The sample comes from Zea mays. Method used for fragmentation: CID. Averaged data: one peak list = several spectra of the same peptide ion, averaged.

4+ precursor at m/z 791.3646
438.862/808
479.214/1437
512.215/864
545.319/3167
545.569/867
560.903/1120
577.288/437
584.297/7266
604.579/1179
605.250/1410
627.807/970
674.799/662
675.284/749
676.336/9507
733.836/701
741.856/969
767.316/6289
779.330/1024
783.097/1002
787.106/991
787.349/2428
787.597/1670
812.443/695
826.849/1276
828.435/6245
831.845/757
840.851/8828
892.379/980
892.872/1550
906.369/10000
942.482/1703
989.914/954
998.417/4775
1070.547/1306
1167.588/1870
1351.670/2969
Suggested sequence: NHAASLGGHAVDGC(cam)GEFMPSPGANPADPTSLK (very likely, 90%)
Modifications: carbamidomethylation on C14
Bonds covered: 9 of 31
Explained peaks: 545.319 y5+, 560.903 b17+++, 584.297 y12++, 604.579 b18+++, 627.807 y13++, 676.336 y14++, 741.856 y15++, 767.316 b16++, 787.106 p-NH3++++, 787.349 p-NH3++++ iso1, 787.597 p-NH3++++ iso2, 828.435 y8+, 831.845 b17-H2O++, 840.851 b17++, 906.369 b18++, 942.482 y9+, 989.914 b20-NH3++, 998.417 b20++, 1070.547 y11+, 1167.588 y12+, 1351.670 y14+